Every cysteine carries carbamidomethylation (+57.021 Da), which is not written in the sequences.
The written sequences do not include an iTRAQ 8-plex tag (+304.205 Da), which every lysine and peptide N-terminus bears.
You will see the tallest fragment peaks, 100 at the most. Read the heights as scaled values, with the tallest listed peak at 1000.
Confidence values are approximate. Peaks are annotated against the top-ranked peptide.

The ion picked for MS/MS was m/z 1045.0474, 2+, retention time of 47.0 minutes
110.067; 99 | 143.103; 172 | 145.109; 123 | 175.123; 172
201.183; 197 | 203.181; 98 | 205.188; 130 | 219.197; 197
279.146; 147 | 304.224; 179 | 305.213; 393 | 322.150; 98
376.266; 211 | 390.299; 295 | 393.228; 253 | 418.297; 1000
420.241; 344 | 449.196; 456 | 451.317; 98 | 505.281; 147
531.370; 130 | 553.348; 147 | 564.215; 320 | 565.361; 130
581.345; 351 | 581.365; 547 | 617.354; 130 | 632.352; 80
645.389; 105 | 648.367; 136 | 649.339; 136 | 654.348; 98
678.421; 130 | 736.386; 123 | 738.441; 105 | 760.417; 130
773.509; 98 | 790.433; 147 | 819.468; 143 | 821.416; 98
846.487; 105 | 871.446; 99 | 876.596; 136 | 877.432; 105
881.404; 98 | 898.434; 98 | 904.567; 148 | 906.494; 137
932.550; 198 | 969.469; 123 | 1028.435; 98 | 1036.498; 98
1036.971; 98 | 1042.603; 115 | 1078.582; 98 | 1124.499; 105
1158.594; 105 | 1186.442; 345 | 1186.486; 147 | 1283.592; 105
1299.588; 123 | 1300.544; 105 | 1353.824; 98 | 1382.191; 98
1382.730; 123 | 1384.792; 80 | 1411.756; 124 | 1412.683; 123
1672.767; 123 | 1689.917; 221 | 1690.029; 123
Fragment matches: 175.123 y(1) | 305.213 intact tag | 390.299 a(1) | 418.297 b(1) | 449.196 y(3) | 581.365 b(2) | 678.421 b(3) | 876.596 a(5) | 904.567 b(5) | 1036.498 parent-NH3++
Candidates, best first:
  IYPILGTYWDNCNR (prob. 0.85)
Elemental formula: C88[13C]7H141N24[15N]O26S; Precursor error: +19.0 ppm; Backbone bonds with an ion: 6 of 13; Protein: SMB domain-containing protein (TINAGL1, A0ABI7Y9F1); Taxon: Felis catus

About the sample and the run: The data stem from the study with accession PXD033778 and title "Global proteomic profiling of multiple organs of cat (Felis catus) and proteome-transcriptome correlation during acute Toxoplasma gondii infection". Organism(s): Felis catus. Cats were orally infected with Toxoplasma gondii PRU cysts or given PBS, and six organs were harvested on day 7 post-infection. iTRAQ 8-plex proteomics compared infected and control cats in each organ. Sample conditions: time: 7 days post-infection. enzyme=trypsin. Acquisition was done on TripleTOF 5600.